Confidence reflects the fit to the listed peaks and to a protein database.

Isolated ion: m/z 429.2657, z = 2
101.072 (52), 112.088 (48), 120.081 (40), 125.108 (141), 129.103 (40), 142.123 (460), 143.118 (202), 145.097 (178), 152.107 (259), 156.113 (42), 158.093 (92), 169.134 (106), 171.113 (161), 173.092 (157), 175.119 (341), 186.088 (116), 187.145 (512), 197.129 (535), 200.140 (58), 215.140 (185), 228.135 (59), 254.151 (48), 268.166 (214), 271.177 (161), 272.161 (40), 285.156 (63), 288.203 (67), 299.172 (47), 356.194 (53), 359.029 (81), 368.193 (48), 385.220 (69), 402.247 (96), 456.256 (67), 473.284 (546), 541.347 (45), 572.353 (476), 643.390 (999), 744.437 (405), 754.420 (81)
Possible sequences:
1. LTAVANLR | almost certain
Modified residues: none; Formula: C37H68N12O11; Backbone bonds with an ion: 7 of 7; Neutral mass: 856.517 Da; Peptide ends: one end was not made by the enzyme
Fragment ions: 643.390 -> y6 | 473.284 -> y4 | 197.129 -> b2-H2O | 187.145 -> a2 | 572.353 -> y5 | 744.437 -> y7 | 175.119 -> y1 | 268.166 -> b3-H2O | 143.118 -> AV-CO internal | 215.140 -> b2 | 145.097 -> TA-CO internal | 171.113 -> AV internal | 271.177 -> y2-NH3 | 173.092 -> TA internal | 186.088 -> AN internal | 402.247 -> y3 | 158.093 -> y1-NH3 | 385.220 -> y3-NH3 | 288.203 -> y2 | 456.256 -> y4-NH3 | 285.156 -> VAN internal | 228.135 -> NL internal | 200.140 -> NL-CO internal | 356.194 -> AVAN internal | 112.088 -> imm(R-NH3) | 254.151 -> TAV-H2O internal | 299.172 -> ANL internal | 272.161 -> TAV internal

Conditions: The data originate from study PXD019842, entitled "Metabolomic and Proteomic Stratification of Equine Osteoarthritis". Biological source: Equus caballus. The protein sample was treated with trypsin for digestion. Run on Q Exactive.